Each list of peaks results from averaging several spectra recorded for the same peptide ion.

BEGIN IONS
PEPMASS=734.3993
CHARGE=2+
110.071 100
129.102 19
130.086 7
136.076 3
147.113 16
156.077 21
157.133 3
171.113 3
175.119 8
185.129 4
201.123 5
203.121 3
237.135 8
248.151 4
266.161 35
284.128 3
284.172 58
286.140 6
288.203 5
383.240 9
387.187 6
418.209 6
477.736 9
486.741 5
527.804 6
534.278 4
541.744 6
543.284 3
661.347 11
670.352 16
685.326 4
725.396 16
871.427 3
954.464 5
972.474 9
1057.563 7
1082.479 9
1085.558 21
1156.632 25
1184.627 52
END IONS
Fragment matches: y1 +K 147.11, y2 +H 284.17, y3 +V 383.24, y9(2+) 527.80, b2 +IA 185.13, b6 685.33, b8 +SV 871.43, b9 +T 972.47, b9(2+) 486.74, b10 +L 1085.56, b10(2+) 543.28, b11 +V 1184.63, b12(2+) +H 661.35, y1-H2O 129.10, y1-NH3 130.09, y2-H2O 266.16, b9-H2O 954.46, b9-H2O(2+) 477.74, b10-H2O(2+) 534.28, a2 157.13, a10 1057.56, a11 1156.63, precursor-H2O(2+) 725.40, internal VT 201.12, internal VH 237.14, imm. H 110.07
Match: IANDRDSVTLVHK
Estimated probability: 0.99
PTMs: none
Formula: C62H106N20O21
Monoisotopic mass: 1466.7841 Da
Bonds covered: 8 of 12
Protein: Isocitrate dehydrogenase [NADP] (icd, P08200)
Protein's organism: Escherichia coli

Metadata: Sampled organism(s): Escherichia coli. Fragmentation mode: HCD.